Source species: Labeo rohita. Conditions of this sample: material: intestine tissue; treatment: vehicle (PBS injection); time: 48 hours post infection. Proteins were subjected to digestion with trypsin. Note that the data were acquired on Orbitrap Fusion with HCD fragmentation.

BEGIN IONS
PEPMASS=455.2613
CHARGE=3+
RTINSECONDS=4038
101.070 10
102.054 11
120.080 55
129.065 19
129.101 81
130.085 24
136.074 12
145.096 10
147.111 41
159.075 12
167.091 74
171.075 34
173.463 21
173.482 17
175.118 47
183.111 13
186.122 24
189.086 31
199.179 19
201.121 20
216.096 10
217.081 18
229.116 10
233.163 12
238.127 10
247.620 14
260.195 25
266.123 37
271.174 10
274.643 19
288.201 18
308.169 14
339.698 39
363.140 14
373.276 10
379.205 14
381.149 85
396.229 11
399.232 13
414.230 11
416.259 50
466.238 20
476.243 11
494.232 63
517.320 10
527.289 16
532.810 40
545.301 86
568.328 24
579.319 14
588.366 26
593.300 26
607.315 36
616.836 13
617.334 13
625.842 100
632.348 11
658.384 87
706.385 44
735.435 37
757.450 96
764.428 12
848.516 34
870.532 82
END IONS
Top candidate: IDAH[Carbamidomethyl]LVLEQLR
Confidence: probable, 90%
Molecular formula: C60H102N18O18; Calculated monoisotopic mass: 1362.7619 Da; Precursor error: +0.1 ppm; Backbone bonds with an ion: 10 of 10; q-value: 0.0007; Protein: Myosin-11 (H4Q32_009964, A0ABQ8MTJ4); Residues: 672-682; Order not fixed by the main ion series: none
Marked peaks: 175.118 = y1 | 288.201 = y2 | 416.259 = y3 | 545.301 = y4 | 658.384 = y5 | 757.450 = y6 | 870.532 = y7 | 532.810 = y8++ | 568.328 = y9++ | 625.842 = y10++ | 229.116 = b2 | 494.232 = b4 | 247.620 = b4++ | 607.315 = b5 | 706.385 = b6 | 271.174 = y2-NH3 | 399.232 = y3-NH3 | 527.289 = y4-H2O | 616.836 = y10-H2O++ | 617.334 = y10-NH3++ | 201.121 = a2 | 466.238 = a4 | 579.319 = a5 | 238.127 = int(AH[Carbamidomethyl]-CO) | 266.123 = int(AH[Carbamidomethyl]) | 308.169 = int(H[Carbamidomethyl]L) | 379.205 = int(AH[Carbamidomethyl]L) | 381.149 = int(DAH[Carbamidomethyl]) | 101.070 = imm Q | 102.054 = imm E